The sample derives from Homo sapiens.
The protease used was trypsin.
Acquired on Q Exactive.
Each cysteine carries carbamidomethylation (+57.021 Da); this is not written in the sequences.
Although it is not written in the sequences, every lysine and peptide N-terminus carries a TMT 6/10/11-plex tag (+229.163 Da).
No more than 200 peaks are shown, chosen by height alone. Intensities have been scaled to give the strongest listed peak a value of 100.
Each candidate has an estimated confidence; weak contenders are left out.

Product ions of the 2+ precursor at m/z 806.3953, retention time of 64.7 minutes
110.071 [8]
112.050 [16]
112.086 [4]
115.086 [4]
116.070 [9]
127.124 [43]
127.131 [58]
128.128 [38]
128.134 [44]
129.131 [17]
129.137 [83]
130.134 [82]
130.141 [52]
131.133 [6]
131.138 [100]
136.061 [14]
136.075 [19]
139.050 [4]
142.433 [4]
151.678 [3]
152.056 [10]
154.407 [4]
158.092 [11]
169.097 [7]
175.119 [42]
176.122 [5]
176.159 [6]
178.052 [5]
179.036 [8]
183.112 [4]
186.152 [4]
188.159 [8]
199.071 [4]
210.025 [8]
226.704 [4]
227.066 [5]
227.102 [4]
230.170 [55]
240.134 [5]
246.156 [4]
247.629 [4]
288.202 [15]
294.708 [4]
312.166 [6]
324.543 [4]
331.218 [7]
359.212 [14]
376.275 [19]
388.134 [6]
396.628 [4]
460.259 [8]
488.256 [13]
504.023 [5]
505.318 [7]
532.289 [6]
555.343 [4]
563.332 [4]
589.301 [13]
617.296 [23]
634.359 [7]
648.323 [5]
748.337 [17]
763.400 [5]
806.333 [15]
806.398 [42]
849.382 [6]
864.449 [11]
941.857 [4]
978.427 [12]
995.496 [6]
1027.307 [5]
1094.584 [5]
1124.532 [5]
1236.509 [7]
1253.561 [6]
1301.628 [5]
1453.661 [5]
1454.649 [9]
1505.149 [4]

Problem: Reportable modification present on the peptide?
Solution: The answer is no.

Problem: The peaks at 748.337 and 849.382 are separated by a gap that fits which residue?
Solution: Delta = 101.045; match: threonine (T) (residue mass 101.048).

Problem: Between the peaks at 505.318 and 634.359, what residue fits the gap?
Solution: The residue mass of glutamate (E) is 129.043, which matches the gap of 129.041.

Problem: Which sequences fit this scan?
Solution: EEEMTEEEK
Posterior probability: 99%
Competing matches: nothing close

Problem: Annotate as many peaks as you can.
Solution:
m/z 376.275: y1 +K
m/z 505.318: y2 +E
m/z 634.359: y3 +E
m/z 763.400: y4 +E
m/z 864.449: y5 +T
m/z 995.496: y6 +M
m/z 1124.532: y7 +E
m/z 359.212: b1 +E
m/z 488.256: b2 +E
m/z 617.296: b3 +E
m/z 748.337: b4 +M
m/z 849.382: b5 +T
m/z 978.427: b6 +E
m/z 1236.509: b8 +EE
m/z 331.218: a1
m/z 460.259: a2
m/z 589.301: a3
m/z 806.398: p++
m/z 388.134: internal EEE
m/z 230.170: tag ion
m/z 127.124: reporter
m/z 127.131: reporter
m/z 128.128: reporter
m/z 128.134: reporter
m/z 129.131: reporter
m/z 129.137: reporter
m/z 130.134: reporter
m/z 130.141: reporter
m/z 131.133: reporter
m/z 131.138: reporter

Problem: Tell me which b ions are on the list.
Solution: b1, b2, b3, b4, b5, b6 and b8.